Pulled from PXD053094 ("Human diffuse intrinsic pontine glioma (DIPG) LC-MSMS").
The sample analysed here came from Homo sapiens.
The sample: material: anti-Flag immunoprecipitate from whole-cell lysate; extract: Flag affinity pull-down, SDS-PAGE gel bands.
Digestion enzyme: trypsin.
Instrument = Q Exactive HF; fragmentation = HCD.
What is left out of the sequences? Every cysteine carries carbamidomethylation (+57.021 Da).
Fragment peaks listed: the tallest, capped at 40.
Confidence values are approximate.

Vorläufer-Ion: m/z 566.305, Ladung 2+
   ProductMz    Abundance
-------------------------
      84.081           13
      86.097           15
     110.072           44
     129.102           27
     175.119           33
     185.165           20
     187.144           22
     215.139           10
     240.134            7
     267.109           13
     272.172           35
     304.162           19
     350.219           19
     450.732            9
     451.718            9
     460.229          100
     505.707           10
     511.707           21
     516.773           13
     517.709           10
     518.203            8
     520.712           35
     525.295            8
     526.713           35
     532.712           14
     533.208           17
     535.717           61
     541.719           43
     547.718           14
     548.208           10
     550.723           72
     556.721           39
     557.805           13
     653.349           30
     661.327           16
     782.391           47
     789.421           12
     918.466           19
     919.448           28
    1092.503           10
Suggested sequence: VIHEQVNHR
Match confidence: 99%
Mods: none
Calculated monoisotopic mass: 1130.5945 Da
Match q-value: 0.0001
From protein: DNA topoisomerase 2-alpha (TOP2A, P11388)
Observed mass: 1130.595 Da
Order not fixed by the main ion series: V6-H8
Explained peaks: y7++ at 460.229, y6+ at 782.391, H immonium at 110.072, y1+ at 175.119, y5+ at 653.349, y7+ at 919.448, a2+ at 185.165, b5++ at 304.162, b3+ at 350.219, L/I immonium at 86.097, y8++ at 516.773, internal HE at 267.109, y7-NH3++ at 451.718, y4+ at 525.295, b4++ at 240.134